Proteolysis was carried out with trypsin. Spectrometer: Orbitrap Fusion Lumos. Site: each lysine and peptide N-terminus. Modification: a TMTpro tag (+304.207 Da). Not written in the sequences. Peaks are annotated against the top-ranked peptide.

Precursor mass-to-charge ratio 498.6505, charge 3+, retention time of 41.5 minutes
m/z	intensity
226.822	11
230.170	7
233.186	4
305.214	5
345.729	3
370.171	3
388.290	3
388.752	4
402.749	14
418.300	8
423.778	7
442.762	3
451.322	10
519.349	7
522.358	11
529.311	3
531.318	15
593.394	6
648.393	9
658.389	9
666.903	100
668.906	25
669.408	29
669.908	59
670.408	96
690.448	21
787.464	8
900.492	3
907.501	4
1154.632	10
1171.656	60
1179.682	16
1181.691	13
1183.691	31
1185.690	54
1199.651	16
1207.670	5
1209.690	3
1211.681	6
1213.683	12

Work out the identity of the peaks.
cleaved tag 305.214
y4++ 345.729
b4++ 402.749
b1+ 418.300
y5++ 423.778
b5-NH3++ 442.762
y1+ 451.322
b2+ 519.349
y2+ 522.358
y3+ 593.394
b3+ 648.393
y4+ 690.448
b4-NH3+ 787.464

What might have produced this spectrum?
LTERPAAK [probable]

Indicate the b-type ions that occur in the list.
b1, b2, b3 and b4.